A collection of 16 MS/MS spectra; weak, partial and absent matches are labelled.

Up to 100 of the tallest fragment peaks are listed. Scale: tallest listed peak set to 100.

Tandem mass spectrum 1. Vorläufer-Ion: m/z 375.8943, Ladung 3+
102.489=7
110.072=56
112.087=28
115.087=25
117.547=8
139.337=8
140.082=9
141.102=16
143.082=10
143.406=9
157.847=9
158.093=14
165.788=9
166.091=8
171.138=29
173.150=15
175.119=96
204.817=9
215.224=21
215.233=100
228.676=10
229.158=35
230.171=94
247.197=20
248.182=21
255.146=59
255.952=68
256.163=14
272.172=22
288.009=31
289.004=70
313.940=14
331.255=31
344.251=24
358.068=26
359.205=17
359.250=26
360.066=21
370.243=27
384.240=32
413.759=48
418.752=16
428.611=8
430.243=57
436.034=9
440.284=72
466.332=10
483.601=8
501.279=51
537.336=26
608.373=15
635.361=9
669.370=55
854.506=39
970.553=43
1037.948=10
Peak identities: [(175.119, "y1"), (272.172, "y2"), (359.205, "y3"), (430.243, "y4"), (501.279, "y5"), (669.370, "y7"), (229.158, "b2 2+"), (384.240, "b6 2+"), (854.506, "b7"), (158.093, "y1-NH3"), (255.146, "y2-NH3"), (440.284, "b2-NH3"), (537.336, "b3-NH3"), (608.373, "b4-NH3"), (418.752, "b7-H2O 2+"), (112.087, "immonium R-NH3"), (230.171, "whole tag")]
Possible sequences:
#1 (+229.16)-ARPAAASPR (probable)
Formula: C45[13C]4H85N16[15N]O13 | Taxon: Homo sapiens | Residues the ladder does not order: A1-R2, P3-A4

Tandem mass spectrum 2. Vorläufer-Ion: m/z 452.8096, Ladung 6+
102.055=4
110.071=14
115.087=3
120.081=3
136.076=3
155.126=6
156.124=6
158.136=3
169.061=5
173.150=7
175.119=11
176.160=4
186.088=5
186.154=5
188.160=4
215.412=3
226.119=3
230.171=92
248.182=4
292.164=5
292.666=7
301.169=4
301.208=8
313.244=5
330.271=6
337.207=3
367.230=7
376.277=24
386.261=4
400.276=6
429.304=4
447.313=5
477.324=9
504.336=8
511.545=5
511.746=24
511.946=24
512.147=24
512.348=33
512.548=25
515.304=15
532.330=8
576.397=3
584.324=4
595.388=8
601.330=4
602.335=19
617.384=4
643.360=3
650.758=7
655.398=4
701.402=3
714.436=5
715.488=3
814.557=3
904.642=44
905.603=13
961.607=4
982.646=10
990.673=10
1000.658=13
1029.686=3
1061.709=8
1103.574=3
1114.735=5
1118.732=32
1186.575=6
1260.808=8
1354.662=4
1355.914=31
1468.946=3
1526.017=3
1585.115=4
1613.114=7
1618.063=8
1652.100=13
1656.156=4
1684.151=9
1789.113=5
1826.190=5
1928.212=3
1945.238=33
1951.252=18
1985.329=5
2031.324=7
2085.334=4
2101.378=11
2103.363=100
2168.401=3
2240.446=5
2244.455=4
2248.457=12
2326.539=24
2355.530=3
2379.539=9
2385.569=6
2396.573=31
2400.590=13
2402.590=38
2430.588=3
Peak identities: none made
Possible sequences: no confident match

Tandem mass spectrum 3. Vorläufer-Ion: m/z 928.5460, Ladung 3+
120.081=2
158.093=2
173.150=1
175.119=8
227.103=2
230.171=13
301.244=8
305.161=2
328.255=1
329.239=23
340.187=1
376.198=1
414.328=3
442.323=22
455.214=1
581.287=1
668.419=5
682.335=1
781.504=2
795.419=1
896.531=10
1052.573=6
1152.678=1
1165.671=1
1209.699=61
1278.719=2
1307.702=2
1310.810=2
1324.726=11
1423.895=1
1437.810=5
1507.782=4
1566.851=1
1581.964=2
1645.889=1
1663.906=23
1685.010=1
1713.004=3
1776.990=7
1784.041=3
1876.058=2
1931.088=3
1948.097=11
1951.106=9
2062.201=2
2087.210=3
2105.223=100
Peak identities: none made
Possible sequences: unknown

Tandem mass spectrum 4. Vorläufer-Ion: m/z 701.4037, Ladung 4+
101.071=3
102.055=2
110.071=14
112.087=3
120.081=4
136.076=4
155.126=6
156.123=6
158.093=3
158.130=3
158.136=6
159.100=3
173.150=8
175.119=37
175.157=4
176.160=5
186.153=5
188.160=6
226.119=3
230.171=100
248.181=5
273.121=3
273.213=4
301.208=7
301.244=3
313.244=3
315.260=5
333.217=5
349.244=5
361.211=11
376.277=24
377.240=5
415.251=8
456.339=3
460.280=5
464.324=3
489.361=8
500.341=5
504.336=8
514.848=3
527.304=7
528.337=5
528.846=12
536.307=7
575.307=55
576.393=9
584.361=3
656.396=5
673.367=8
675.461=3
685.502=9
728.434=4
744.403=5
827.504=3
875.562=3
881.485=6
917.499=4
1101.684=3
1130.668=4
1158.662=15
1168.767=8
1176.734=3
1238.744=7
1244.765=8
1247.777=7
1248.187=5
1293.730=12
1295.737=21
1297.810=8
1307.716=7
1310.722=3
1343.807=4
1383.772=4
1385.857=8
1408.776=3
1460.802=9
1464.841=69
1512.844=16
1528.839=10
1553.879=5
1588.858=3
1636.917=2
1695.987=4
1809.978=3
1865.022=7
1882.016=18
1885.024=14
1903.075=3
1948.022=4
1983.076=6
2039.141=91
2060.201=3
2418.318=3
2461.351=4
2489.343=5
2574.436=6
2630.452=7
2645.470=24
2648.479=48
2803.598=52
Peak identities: [(376.277, "y1"), (536.307, "y2"), (673.367, "y3"), (744.403, "y4"), (456.339, "b2"), (1460.802, "b8"), (1588.858, "b9"), (315.260, "a1"), (101.071, "immonium Q"), (102.055, "immonium E"), (110.071, "immonium H"), (230.171, "whole tag")]
Possible sequences:
#1 (+229.16)-LIEC(+57.02)GWK(+229.16)DQLK(+229.16)AHC(+57.02)K(+229.16) (probable)
Formula: C114[13C]16H212N28[15N]4O31S2 | Taxon: Homo sapiens | Residues the ladder does not order: L1-I2, E3-D8, L10-K11

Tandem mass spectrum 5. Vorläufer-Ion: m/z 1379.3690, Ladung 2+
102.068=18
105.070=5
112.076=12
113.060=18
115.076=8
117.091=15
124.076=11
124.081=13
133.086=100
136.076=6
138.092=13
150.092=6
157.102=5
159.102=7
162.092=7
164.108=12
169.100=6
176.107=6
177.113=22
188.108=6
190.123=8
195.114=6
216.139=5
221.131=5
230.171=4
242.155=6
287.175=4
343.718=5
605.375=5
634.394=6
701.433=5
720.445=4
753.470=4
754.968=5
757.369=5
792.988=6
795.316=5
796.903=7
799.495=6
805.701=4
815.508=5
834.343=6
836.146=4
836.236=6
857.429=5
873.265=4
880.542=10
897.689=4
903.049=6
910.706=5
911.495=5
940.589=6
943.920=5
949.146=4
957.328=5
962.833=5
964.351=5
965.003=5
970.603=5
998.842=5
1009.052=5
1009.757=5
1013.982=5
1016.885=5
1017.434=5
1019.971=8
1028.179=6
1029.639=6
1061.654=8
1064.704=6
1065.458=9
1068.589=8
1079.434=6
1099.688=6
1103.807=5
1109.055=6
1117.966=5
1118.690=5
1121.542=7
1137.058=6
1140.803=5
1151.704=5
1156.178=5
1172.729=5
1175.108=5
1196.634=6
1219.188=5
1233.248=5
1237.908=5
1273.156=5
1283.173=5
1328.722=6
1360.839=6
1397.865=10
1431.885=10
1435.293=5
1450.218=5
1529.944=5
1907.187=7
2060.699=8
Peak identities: none made
Possible sequences: no confident match

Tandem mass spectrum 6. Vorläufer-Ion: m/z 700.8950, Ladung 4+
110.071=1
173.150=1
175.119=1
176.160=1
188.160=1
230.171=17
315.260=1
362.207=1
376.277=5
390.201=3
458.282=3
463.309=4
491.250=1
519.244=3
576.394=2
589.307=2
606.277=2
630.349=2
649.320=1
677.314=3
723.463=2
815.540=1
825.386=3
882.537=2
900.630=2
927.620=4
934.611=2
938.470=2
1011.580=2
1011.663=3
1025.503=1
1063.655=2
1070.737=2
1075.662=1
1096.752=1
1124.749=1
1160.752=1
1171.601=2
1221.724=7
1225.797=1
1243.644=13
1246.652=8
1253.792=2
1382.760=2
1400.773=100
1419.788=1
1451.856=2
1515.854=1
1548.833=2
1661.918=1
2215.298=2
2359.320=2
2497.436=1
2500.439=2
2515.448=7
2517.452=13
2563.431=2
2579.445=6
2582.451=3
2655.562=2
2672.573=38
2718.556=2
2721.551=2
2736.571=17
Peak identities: [(376.277, "y1"), (463.309, "y2"), (934.611, "y4"), (1063.655, "y5"), (1221.724, "y7"), (458.282, "b2"), (815.540, "b3"), (1075.662, "b5"), (1419.788, "y9-CH4SO"), (1548.833, "y10-CH4SO"), (1661.918, "y11-CH4SO"), (1011.663, "b5-CH4SO"), (1124.749, "b6-CH4SO"), (1253.792, "b7-CH4SO"), (1515.854, "b9-CH4SO"), (315.260, "a1"), (230.171, "whole tag")]
Possible sequences:
#1 (+229.16)-IDK(+229.16)LM(+15.99)IEM(+15.99)DGTENK(+229.16)SK(+229.16) (probable)
Formula: C109[13C]16H214N24[15N]4O38S2 | Taxon: Homo sapiens | Residues the ladder does not order: I1-D2, L4-M5, I6-D9, G10-T11, N13-K14

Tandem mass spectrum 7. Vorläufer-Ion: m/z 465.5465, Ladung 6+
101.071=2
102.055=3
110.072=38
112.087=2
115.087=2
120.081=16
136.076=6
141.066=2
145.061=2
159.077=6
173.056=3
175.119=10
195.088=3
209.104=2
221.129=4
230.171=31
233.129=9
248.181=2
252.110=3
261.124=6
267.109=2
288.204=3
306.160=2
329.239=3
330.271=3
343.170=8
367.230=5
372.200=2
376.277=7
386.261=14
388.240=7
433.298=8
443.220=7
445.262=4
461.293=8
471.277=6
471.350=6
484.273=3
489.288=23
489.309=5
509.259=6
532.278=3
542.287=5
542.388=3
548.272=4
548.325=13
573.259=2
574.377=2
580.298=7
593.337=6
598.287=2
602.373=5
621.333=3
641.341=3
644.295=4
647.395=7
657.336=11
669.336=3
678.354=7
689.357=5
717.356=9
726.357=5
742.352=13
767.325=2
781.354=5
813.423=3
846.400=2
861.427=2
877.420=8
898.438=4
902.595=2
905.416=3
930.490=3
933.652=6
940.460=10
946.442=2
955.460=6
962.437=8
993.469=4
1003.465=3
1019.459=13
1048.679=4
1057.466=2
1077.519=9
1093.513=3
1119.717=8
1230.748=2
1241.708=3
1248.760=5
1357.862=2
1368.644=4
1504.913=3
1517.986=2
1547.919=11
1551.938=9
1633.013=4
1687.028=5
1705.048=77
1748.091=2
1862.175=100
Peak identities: [(175.119, "y1"), (306.160, "y2"), (443.220, "y3"), (542.287, "y4"), (689.357, "y5"), (940.460, "y8"), (1077.519, "y9"), (1368.644, "y12"), (548.272, "b4"), (343.170, "b5 2+"), (742.352, "b6"), (905.416, "b7"), (962.437, "b8"), (1019.459, "b9"), (484.273, "b4-CH4SO"), (621.333, "b5-CH4SO"), (678.354, "b6-CH4SO"), (898.438, "b8-CH4SO"), (955.460, "b9-CH4SO"), (877.420, "a7"), (252.110, "internal GGH"), (110.072, "immonium H"), (112.087, "immonium R-NH3"), (120.081, "immonium F"), (136.076, "immonium Y"), (230.171, "whole tag")]
Possible sequences:
#1 (+229.16)-GM(+15.99)GGHGYGGAGDASSGFHGGHFVHMR (confident)
Formula: C116[13C]4H171N38[15N]O35S2 | Taxon: Homo sapiens | Residues the ladder does not order: G1-G4, A10-S14, S15-F17, G19-H21

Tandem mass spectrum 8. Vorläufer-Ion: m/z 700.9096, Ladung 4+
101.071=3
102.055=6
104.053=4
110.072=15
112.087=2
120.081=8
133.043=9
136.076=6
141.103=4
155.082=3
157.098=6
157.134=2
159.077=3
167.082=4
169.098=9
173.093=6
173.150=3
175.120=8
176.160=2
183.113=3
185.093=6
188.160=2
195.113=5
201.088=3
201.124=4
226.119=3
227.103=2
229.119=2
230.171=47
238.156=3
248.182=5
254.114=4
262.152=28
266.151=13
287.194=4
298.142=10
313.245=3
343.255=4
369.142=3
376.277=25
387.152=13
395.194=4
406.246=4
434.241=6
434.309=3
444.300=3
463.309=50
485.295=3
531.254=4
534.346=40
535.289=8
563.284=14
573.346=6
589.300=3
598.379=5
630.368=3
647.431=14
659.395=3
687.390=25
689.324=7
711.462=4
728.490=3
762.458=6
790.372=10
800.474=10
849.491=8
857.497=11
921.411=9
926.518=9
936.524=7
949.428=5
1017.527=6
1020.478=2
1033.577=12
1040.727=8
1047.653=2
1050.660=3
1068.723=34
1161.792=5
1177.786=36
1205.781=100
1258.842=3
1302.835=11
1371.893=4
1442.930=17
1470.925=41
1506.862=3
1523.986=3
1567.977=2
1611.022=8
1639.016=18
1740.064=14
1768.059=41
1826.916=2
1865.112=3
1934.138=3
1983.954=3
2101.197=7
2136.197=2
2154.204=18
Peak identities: [(376.277, "y1"), (463.309, "y2"), (534.346, "y3"), (647.431, "y4"), (762.458, "y5"), (849.491, "y6"), (936.524, "y7"), (1033.577, "y8"), (287.194, "b1"), (485.295, "b3"), (598.379, "b4"), (711.462, "b5"), (1068.723, "b6"), (1205.781, "b7"), (1302.835, "b8"), (1470.925, "b10"), (1567.977, "b11"), (1639.016, "b12"), (1768.059, "b13"), (1865.112, "b14"), (2154.204, "b17"), (1934.138, "b15-H2O"), (2136.197, "b17-H2O"), (1040.727, "a6"), (1177.786, "a7"), (1442.930, "a10"), (1611.022, "a12"), (1740.064, "a13"), (141.103, "internal PA-CO"), (157.098, "internal PS-CO"), (159.077, "internal AS"), (167.082, "internal PS-H2O"), (169.098, "internal PA"), (173.093, "internal AE-CO"), (185.093, "internal PS"), (195.113, "internal PP"), (201.088, "internal AE"), (201.124, "internal DL-CO"), (227.103, "internal EP"), (229.119, "internal DL"), (266.151, "internal PPA"), (298.142, "internal PAE"), (387.152, "internal PSSD"), (395.194, "internal PAEP"), (434.241, "internal PPAPA"), (563.284, "internal PPAPAE"), (102.055, "immonium E"), (110.072, "immonium H"), (230.171, "whole tag")]
Possible sequences:
#1 (+229.16)-GPTLLK(+229.16)HPPAPAEPSSDLASK(+229.16) (confident)
Formula: C118[13C]12H213N28[15N]3O36 | Taxon: Homo sapiens | Residues the ladder does not order: P2-T3, P9-A10

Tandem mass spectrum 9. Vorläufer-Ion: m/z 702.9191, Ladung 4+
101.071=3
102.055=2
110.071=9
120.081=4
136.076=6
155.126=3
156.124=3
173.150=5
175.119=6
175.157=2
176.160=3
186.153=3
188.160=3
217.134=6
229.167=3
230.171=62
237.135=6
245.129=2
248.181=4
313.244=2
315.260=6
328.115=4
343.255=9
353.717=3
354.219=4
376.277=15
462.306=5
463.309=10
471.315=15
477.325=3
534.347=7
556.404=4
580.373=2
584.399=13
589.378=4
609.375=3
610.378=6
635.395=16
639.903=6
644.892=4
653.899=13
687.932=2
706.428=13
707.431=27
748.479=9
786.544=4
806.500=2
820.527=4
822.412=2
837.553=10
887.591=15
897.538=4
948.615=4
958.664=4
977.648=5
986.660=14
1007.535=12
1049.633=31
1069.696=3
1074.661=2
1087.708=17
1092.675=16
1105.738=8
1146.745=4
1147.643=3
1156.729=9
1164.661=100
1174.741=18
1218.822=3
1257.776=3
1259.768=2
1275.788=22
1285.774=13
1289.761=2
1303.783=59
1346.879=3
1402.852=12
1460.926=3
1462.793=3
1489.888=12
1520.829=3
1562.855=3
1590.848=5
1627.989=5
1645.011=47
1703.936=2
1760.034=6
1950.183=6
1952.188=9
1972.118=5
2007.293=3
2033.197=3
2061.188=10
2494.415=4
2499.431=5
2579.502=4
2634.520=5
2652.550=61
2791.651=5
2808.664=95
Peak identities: [(376.277, "y1"), (477.325, "y2"), (534.347, "y3"), (635.395, "y4"), (748.479, "y5"), (1105.738, "y6"), (1218.822, "y7"), (1346.879, "y8"), (1460.926, "y9"), (1645.011, "y11"), (1760.034, "y12"), (1972.118, "y14"), (343.255, "b1"), (471.315, "b2"), (584.399, "b3"), (837.553, "b5"), (1049.633, "b7"), (1164.661, "b8"), (1462.793, "b11"), (1590.848, "b12"), (1703.936, "b13"), (2061.188, "b14"), (1627.989, "y11-NH3"), (820.527, "b5-NH3"), (1147.643, "b8-NH3"), (315.260, "a1"), (556.404, "a3"), (1562.855, "a12"), (2033.197, "a14"), (2808.664, "precursor"), (328.115, "internal PDD"), (897.538, "internal PSNQIK(+229.16)"), (101.071, "immonium Q"), (230.171, "whole tag")]
Possible sequences:
#1 (+229.16)-IQIPRPDDPSNQIK(+229.16)ITGTK(+229.16) (confident)
Formula: C116[13C]12H217N30[15N]3O36 | Taxon: Homo sapiens | Residues the ladder does not order: P4-R5, P6-D7, P9-S10

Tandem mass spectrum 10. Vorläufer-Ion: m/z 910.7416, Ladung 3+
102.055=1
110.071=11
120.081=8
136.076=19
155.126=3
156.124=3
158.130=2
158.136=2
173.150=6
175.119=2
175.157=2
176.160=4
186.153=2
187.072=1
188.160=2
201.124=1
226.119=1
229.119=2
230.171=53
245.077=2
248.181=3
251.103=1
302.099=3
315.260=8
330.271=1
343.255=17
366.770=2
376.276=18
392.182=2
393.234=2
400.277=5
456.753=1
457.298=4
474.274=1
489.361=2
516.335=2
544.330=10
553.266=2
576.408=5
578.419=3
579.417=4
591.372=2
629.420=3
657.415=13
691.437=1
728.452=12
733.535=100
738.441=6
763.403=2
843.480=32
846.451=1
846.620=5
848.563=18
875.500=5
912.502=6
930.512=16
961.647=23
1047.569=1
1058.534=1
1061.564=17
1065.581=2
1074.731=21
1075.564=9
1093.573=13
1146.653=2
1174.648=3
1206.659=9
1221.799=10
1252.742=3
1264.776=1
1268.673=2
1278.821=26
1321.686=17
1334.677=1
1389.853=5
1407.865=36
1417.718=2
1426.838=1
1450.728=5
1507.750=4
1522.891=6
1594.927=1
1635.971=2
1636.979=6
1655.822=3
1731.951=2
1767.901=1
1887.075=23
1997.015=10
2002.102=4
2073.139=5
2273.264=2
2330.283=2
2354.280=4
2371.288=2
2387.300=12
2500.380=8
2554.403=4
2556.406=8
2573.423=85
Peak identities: none made
Possible sequences: no confident match

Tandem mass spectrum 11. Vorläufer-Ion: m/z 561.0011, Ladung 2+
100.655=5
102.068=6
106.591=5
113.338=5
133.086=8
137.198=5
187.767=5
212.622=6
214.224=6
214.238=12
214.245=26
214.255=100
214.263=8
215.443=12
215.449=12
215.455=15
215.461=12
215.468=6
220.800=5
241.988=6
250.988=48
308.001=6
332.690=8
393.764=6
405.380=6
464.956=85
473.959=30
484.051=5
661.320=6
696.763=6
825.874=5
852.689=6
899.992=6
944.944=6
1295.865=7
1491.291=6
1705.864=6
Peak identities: none made
Possible sequences: no peptide assigned

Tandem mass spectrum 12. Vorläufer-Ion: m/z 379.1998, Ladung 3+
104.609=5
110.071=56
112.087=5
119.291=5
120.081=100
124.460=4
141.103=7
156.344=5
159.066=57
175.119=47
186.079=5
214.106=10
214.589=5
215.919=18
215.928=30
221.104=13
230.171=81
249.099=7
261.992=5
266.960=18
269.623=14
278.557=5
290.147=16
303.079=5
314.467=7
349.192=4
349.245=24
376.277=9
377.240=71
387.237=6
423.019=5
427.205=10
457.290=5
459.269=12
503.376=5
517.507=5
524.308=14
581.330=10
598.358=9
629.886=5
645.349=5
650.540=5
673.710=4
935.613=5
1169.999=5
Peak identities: [(175.119, "y1"), (290.147, "y2"), (427.205, "y3"), (214.106, "y3 2+"), (377.240, "b1"), (524.308, "b2"), (581.330, "b3"), (269.623, "y4-NH3 2+"), (349.245, "a1"), (110.071, "immonium H"), (112.087, "immonium R-NH3"), (120.081, "immonium F"), (230.171, "whole tag")]
Possible sequences:
#1 (+229.16)-FFGQHDR (likely)

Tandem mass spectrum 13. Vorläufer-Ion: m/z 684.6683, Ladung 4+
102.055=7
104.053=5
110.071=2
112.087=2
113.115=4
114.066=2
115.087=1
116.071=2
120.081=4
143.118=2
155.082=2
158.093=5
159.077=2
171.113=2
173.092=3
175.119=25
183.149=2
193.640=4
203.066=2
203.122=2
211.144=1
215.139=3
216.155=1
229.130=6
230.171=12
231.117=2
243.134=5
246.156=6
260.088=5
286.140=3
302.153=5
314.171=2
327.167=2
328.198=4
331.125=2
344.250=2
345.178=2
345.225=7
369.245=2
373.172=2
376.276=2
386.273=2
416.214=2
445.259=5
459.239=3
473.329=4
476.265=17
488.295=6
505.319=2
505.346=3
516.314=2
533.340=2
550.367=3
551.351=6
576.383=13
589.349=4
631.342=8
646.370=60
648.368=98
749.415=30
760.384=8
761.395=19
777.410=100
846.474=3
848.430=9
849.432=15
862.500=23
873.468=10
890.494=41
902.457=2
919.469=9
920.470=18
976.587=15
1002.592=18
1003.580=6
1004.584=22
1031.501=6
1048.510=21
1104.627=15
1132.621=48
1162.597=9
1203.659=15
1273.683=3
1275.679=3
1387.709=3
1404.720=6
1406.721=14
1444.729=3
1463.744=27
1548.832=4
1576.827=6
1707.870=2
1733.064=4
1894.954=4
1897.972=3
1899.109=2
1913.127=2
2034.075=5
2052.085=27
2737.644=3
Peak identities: none made
Possible sequences: no peptide assigned

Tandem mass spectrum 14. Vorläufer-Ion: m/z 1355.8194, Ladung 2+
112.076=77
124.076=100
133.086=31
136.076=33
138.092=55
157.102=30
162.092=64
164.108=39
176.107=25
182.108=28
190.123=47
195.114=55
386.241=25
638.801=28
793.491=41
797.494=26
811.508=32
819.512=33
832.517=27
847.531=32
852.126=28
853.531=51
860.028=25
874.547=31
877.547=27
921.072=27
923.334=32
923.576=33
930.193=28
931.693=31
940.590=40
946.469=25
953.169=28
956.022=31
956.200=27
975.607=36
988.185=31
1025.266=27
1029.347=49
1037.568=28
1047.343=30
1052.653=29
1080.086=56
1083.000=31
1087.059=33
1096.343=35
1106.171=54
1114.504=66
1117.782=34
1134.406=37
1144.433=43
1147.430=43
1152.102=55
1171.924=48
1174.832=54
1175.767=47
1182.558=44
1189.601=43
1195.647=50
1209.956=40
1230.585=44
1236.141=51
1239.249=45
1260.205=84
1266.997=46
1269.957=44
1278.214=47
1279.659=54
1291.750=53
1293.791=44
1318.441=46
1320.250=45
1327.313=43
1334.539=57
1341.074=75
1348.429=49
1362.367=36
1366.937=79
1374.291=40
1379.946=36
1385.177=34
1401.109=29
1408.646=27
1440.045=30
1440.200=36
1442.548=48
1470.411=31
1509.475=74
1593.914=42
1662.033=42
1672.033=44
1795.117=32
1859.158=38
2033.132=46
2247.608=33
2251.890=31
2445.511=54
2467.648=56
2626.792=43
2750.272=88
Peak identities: none made
Possible sequences: not identified

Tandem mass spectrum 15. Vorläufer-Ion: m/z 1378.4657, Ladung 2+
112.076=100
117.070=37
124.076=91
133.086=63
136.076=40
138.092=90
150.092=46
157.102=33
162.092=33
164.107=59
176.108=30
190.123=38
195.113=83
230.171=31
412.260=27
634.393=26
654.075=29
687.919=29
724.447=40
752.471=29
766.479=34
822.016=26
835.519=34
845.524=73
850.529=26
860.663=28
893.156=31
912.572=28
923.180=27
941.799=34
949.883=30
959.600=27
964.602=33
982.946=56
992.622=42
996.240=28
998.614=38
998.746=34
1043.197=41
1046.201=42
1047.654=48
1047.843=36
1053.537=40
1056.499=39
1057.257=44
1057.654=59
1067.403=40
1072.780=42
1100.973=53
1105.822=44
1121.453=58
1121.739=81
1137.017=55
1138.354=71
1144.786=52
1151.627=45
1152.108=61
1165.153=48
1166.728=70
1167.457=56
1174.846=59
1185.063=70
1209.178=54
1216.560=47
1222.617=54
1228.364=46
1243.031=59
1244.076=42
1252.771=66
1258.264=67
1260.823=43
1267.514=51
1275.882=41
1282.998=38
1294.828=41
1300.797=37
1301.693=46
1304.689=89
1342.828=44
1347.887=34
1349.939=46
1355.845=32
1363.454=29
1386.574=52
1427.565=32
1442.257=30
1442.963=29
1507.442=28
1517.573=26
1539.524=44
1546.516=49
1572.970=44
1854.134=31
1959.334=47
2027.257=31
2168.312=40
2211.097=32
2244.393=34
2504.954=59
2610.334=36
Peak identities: none made
Possible sequences: unidentified

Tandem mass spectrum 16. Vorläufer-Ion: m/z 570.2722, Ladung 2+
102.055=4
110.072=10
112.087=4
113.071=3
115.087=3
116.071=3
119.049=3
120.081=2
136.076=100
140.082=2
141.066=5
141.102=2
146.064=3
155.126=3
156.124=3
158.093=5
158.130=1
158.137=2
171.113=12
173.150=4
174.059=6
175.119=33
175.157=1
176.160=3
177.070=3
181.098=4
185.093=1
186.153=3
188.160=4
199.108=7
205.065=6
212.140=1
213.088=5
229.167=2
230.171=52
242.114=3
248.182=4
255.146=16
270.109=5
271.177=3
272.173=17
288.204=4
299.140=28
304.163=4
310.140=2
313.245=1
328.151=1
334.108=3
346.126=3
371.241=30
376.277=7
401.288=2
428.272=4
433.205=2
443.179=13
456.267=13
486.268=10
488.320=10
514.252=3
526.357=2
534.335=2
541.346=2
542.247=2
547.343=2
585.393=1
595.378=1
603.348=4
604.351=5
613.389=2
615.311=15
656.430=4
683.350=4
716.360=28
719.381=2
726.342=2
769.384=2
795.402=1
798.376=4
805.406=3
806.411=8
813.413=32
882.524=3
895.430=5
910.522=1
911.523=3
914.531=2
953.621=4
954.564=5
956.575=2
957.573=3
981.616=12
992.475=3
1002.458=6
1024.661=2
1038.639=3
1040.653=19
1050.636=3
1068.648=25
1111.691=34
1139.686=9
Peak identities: [(175.119, "y1"), (272.173, "y2"), (371.241, "y3"), (486.268, "y4"), (615.311, "y5"), (158.093, "y1-NH3"), (255.146, "y2-NH3"), (992.475, "y9-H2O"), (102.055, "a1"), (112.087, "immonium R-NH3")]
Possible sequences:
#1 (+42.01)-SSPNPEDVPR (possible)

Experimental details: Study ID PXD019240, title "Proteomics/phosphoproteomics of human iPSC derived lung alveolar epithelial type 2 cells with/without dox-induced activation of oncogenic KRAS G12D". The sample originates from Homo sapiens. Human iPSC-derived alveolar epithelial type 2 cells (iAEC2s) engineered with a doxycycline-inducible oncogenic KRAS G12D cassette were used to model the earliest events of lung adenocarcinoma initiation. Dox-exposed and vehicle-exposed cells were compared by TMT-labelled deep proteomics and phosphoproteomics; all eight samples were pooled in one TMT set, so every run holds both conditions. Protein digestion was performed with trypsin. Instrument for these spectra: Q Exactive HF-X. Fragment peaks have been charge-reduced to 1+ wherever their charge could be determined.